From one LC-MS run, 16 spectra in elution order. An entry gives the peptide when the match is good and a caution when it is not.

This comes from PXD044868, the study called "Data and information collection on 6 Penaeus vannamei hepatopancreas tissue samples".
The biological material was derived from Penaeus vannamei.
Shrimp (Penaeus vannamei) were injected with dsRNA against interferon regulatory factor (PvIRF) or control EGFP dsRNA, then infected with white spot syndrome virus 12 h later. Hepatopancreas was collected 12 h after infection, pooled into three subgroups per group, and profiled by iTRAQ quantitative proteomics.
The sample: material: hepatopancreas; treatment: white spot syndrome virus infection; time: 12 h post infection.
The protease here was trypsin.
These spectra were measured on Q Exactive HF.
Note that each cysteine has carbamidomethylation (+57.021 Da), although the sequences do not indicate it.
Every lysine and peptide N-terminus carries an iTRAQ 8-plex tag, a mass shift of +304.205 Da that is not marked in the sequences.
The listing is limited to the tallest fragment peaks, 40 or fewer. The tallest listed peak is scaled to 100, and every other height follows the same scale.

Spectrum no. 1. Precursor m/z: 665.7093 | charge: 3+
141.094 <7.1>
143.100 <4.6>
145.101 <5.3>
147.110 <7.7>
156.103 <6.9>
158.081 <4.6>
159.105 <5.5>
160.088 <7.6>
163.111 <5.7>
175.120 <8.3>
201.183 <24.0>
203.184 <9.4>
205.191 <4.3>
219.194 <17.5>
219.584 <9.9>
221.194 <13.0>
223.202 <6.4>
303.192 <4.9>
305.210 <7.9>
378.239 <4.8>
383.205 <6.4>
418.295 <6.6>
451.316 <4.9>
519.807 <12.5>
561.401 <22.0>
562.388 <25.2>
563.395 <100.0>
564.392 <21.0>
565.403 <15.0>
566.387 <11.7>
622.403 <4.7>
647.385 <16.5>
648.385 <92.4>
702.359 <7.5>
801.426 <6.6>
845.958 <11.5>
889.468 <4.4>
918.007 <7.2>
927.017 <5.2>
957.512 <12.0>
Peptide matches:
  GKEDGVVSSQPQR (strong)
Theoretical neutral mass: 1994.1006 Da
Protein match: Synaptosomal-associated protein (C7M84_013203, A0A423SWU4)
Observed mass: 1994.106 Da
Fragment ions: y1 175.120, y3-NH3 383.205, b4^2+ 519.807, b7^2+ 647.385, y6 702.359, y7 801.426, y9 957.512

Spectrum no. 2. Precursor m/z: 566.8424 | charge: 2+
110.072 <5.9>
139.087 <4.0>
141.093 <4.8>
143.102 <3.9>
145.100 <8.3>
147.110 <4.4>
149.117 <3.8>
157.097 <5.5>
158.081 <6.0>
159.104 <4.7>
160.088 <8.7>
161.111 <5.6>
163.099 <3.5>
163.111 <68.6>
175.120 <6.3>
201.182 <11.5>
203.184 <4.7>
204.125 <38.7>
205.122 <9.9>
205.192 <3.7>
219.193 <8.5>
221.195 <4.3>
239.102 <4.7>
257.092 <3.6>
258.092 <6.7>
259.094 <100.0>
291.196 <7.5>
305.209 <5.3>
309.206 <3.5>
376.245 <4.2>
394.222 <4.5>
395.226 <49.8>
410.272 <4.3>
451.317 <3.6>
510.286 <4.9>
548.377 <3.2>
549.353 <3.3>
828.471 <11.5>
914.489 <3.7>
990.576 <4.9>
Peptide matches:
  AQQGRLR (very weak)
  AQLQVNR (very weak)
Observed mass: 1131.670 Da
Fragment ions, taking the likeliest candidate: y1 175.120, b1 376.245, b5-NH3 828.471

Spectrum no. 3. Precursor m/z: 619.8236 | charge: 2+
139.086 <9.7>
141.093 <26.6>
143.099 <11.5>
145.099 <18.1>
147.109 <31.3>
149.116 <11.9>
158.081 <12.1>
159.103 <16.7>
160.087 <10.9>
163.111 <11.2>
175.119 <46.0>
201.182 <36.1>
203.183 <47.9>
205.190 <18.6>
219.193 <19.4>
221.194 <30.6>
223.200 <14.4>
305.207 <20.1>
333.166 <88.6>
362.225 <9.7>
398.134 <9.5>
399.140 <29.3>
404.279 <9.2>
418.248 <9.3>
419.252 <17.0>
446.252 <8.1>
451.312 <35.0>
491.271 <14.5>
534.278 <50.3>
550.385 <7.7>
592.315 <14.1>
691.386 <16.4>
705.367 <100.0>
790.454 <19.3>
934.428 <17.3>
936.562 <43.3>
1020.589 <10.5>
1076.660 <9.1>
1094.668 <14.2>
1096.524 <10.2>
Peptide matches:
  NDPNFATR (strong)
Theoretical neutral mass: 1237.6358 Da
Protein match: cystathionine gamma-lyase (C7M84_006448, A0A423TEZ4)
Observed mass: 1237.633 Da
Fragment ions: y1 175.119, b1 419.252, b2 534.278, y6 705.367

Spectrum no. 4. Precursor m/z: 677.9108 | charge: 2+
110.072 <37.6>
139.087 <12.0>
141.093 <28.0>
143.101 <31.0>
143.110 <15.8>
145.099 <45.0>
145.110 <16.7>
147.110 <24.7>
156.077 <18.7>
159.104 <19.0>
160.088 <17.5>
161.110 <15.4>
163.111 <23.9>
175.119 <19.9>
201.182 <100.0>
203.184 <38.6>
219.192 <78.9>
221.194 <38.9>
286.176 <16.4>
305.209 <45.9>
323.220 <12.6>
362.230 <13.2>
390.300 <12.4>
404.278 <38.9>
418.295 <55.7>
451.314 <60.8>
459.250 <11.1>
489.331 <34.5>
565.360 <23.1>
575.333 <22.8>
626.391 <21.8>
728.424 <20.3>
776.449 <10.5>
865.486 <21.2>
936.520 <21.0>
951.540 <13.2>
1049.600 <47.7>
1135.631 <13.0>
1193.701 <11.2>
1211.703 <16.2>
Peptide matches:
  VGETVNK (weak)
  VVSADQK (very weak)
Observed mass: 1353.807 Da
Fragment ions, taking the likeliest candidate: b1 404.278, y1 451.314, y2 565.360, y6 951.540

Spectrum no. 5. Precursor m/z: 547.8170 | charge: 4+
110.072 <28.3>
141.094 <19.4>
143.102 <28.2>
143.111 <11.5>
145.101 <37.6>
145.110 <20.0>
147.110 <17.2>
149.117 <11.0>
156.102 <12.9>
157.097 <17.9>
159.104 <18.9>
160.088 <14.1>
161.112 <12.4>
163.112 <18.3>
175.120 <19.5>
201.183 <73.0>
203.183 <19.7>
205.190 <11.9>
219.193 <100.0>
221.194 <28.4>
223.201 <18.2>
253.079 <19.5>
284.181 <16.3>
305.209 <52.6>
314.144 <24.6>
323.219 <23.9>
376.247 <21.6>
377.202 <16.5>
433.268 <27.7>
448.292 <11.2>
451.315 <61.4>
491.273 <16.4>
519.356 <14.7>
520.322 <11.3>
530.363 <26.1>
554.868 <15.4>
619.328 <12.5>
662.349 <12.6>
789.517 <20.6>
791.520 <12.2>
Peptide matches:
  ADQCSTLAGKPK (strong)
Theoretical neutral mass: 2187.2450 Da
Observed mass: 2187.239 Da
Fragment ions: cleaved tag 305.209, b1 376.247, y1 451.315, b2 491.273, y4^2+ 519.356, y5^2+ 554.868, b3 619.328

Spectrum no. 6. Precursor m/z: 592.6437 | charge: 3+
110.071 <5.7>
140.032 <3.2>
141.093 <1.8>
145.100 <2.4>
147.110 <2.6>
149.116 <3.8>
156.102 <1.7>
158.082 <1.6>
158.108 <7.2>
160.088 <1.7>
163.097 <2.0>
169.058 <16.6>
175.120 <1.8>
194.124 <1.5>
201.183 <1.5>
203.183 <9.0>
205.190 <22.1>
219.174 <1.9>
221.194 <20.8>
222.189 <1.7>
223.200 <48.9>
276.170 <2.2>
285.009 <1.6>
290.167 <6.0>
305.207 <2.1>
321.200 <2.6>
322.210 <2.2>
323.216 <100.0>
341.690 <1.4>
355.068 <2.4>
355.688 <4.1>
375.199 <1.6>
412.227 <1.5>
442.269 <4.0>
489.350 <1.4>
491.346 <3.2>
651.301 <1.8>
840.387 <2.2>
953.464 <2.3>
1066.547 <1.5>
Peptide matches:
  HHMILTEQGYSR (strong)
Theoretical neutral mass: 1774.9091 Da
Protein match: Transmembrane protein (C7M84_021596, A0A423U8F2)
Observed mass: 1774.909 Da
Fragment ions: immonium H 110.071, y1 175.120, b2^2+ 290.167, b3^2+ 355.688, b4^2+ 412.227, b1 442.269, y7 840.387, y8 953.464, y9 1066.547

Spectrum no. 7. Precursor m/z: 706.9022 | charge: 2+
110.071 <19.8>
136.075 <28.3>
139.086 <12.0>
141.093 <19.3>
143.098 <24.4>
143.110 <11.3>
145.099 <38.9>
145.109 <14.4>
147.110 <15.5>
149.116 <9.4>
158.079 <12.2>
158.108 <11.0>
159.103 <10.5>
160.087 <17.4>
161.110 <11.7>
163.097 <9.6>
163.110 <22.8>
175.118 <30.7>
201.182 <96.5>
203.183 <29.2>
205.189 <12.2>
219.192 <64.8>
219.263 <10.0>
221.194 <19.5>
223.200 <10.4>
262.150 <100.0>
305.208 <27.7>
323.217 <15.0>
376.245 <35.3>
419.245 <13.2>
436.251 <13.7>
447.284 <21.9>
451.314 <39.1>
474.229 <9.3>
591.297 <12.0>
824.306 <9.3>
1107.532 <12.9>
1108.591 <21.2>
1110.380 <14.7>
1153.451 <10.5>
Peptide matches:
  AAWEEAK (strong)
Theoretical neutral mass: 1411.7921 Da
Protein match: Large ribosomal subunit protein eL14 (C7M84_017296, A0A423SKL5)
Observed mass: 1411.790 Da
Fragment ions: b1 376.245, b2 447.284, y1 451.314

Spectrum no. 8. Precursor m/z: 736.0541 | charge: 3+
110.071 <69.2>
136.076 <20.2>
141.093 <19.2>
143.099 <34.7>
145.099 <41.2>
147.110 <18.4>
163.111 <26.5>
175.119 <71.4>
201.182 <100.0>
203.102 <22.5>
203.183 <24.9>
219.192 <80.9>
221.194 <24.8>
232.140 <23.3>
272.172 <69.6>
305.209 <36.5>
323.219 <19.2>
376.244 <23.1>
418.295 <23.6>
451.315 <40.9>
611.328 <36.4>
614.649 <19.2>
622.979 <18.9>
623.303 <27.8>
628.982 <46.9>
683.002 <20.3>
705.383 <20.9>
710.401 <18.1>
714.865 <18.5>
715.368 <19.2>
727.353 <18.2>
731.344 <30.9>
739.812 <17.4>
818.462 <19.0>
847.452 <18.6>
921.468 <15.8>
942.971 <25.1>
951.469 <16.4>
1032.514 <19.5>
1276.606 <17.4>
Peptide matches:
  ANNTLLNEGQHVHLEGR (very strong)
Theoretical neutral mass: 2205.1557 Da
Protein match: I-connectin (C7M84_016129, A0A3R7NSY1)
Observed mass: 2205.140 Da
Fragment ions: immonium H 110.071, y1 175.119, y2 232.140, b1 376.244, y5 611.328, b4 705.383, y6 710.401, b5 818.462, y7 847.452, y9 1032.514

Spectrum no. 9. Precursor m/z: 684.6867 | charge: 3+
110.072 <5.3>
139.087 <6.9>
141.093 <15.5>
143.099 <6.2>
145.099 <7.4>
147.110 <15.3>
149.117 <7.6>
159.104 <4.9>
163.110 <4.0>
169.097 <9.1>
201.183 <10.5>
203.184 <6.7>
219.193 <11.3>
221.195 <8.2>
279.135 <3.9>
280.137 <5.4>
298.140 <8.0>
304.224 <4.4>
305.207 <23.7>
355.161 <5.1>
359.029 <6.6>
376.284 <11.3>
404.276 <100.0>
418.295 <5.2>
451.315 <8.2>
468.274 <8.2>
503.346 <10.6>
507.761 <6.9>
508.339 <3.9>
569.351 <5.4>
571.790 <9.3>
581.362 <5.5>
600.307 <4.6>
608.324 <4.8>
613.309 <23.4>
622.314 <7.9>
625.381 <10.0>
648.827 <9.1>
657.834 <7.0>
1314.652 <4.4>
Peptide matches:
  YICENQDSISSK (moderate)
  YICDNQDTISSK (very weak)
Observed mass: 2051.038 Da
Fragment ions, taking the likeliest candidate: y1 451.315, b1 468.274, b2 581.362, y3 625.381

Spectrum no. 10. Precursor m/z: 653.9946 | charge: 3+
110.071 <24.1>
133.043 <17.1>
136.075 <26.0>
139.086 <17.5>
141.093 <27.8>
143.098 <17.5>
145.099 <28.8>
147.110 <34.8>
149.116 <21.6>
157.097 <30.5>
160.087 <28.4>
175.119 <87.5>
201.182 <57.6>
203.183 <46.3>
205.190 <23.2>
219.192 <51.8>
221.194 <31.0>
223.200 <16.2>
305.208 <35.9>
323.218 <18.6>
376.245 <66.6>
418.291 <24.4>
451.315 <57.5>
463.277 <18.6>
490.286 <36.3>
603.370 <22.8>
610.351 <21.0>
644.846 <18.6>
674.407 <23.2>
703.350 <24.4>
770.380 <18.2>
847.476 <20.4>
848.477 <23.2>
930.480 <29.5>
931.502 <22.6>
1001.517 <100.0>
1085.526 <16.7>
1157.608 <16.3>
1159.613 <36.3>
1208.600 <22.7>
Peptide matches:
  ASFCQTFSEM[+15.9949]K (strong)
Theoretical neutral mass: 1958.9691 Da
Protein match: Cytochrome c oxidase subunit 4 (C7M84_021591, A0A423U8F6)
Observed mass: 1958.962 Da
Fragment ions: immonium C(cam) 133.043, b1 376.245, y1 451.315, b2 463.277, b3 610.351, b4 770.380

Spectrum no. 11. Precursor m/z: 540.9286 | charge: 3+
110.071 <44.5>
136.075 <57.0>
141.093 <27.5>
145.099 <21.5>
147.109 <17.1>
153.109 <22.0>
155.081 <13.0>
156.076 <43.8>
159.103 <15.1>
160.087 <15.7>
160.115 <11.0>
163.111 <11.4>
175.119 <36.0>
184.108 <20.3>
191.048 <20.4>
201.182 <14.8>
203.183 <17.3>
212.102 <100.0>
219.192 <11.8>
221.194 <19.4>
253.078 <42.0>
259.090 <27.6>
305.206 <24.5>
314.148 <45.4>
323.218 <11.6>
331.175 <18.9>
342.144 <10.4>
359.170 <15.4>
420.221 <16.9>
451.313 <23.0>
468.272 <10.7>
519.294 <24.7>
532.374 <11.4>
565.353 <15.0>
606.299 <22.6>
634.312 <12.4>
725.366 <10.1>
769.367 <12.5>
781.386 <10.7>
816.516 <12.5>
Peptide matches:
  DGEYAFDVSSAR (very strong)
Theoretical neutral mass: 1619.7734 Da
Protein match: Protein disulfide-isomerase A5 (C7M84_003451, A0A423TN25)
Observed mass: 1619.764 Da
Fragment ions: immonium Y 136.075, y1 175.119, y4 420.221, y5 519.294, b3 606.299, y6 634.312, b4 769.367, y7 781.386

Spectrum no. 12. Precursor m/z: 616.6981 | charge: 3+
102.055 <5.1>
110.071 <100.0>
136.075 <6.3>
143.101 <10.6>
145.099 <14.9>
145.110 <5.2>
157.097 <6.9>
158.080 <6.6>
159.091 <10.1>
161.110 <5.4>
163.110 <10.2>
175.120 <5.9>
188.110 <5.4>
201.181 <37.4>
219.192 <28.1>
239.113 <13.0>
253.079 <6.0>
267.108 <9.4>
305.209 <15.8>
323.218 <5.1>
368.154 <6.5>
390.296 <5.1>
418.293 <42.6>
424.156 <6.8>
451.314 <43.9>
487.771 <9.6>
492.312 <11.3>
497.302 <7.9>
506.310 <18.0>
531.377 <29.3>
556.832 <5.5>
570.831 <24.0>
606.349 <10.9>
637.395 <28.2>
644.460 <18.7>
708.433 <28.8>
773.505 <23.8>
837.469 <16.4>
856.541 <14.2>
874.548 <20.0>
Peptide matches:
  IILETHEAWK (very strong)
Theoretical neutral mass: 1847.0766 Da
Observed mass: 1847.072 Da
Fragment ions: immonium E 102.055, immonium H 110.071, immonium W 159.091, int. TH 239.113, int. HE 267.108, cleaved tag 305.209, int. ETH 368.154, a1 390.296, b1 418.293, y1 451.314, y5^2+ 487.771, b6-H2O^2+ 497.302, b6^2+ 506.310, b2 531.377, b7^2+ 570.831, b8^2+ 606.349, y2 637.395, b3 644.460, y3 708.433, b4 773.505, y4 837.469, b5-H2O 856.541, b5 874.548

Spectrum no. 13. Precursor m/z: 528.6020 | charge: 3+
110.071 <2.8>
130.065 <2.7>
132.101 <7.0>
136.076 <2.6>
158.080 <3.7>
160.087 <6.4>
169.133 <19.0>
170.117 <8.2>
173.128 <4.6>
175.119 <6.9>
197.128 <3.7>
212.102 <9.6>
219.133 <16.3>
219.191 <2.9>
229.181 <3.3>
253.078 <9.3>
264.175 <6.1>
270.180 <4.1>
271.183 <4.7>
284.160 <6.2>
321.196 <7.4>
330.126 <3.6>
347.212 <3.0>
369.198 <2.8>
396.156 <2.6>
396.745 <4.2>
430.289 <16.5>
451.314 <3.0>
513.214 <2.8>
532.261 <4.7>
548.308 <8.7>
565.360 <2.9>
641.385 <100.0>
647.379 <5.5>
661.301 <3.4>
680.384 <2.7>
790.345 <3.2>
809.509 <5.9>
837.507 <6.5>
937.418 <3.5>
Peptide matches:
  WGVFEEYGHR (strong)
Theoretical neutral mass: 1582.7835 Da
Observed mass: 1582.784 Da
Fragment ions: immonium H 110.071, immonium Y 136.076, y1 175.119, y3 369.198, y4 532.261, b2 548.308, b3 647.379, y5 661.301, y6 790.345, y7 937.418

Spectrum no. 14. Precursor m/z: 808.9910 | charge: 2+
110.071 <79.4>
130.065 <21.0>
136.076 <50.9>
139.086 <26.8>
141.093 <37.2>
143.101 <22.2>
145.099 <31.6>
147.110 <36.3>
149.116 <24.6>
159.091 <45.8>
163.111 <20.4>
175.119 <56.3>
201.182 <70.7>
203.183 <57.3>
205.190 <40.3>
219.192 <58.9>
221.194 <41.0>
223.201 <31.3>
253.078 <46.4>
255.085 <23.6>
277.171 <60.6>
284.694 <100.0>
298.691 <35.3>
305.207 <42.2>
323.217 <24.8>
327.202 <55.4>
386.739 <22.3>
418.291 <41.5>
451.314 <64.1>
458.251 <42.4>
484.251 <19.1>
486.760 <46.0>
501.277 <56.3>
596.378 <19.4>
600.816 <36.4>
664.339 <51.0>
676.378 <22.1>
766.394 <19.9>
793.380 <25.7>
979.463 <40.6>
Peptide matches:
  LEEIYITK (strong)
Theoretical neutral mass: 1615.9646 Da
Protein match: beta-N-acetylhexosaminidase (C7M84_019218, A0A3R7LU22)
Observed mass: 1615.967 Da
Fragment ions: immonium Y 136.076, b1 418.291, y1 451.314, b3 676.378

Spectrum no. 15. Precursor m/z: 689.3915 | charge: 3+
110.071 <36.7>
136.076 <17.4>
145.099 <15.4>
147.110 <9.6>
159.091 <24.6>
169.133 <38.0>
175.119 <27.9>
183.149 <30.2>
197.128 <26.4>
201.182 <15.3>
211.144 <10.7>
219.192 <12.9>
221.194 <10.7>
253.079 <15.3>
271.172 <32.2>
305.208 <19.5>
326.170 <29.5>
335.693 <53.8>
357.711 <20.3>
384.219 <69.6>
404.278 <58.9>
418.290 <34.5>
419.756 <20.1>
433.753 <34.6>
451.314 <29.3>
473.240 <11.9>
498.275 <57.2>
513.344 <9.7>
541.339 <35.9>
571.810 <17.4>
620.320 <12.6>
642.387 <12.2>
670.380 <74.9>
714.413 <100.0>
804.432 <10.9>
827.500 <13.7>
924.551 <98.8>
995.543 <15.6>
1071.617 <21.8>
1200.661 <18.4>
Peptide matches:
  VHEPVEFPLPTLVER (very strong)
Theoretical neutral mass: 2065.1515 Da
Protein match: Putative ATPase family AAA domain-containing protein 3-like (C7M84_015261, A0A3R7M444)
Observed mass: 2065.153 Da
Fragment ions: immonium H 110.071, int. PV-CO 169.133, y1 175.119, int. PL-CO 183.149, int. PV 197.128, int. PL 211.144, b2^2+ 271.172, int. EPV 326.170, b3^2+ 335.693, y6^2+ 357.711, b4^2+ 384.219, b1 404.278, b5^2+ 433.753, int. PVEF 473.240, b6^2+ 498.275, a2 513.344, b2 541.339, b7^2+ 571.810, a3 642.387, b3 670.380, y6 714.413, y7 827.500, y8 924.551, b6 995.543, y9 1071.617, y10 1200.661

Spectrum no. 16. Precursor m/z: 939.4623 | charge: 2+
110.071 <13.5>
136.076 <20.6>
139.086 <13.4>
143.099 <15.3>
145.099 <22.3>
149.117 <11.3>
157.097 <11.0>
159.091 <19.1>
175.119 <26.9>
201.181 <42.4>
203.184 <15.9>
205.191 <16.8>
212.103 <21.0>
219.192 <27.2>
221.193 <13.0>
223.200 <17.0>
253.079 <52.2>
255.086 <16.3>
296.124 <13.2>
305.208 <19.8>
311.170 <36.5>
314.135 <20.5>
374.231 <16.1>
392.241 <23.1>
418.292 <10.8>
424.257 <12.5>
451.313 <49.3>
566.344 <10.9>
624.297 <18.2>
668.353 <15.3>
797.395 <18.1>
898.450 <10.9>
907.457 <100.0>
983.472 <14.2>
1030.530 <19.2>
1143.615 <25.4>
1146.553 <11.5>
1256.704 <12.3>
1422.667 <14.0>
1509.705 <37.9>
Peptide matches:
  SFEEWLLSEMM[+15.9949]R (weak)
  SFEEWLLSEM[+15.9949]MR (weak)
Protein match: Putative alpha-actinin, sarcomeric isoform X2 (C7M84_004825, A0A423TJG5)
Observed mass: 1876.910 Da
Fragment ions, taking the likeliest candidate: immonium W 159.091, y1 175.119, b1 392.241, b3 668.353, b4 797.395, p-CH4SO^2+ 907.457, b5 983.472, y9-CH4SO 1146.553, y11-CH4SO 1422.667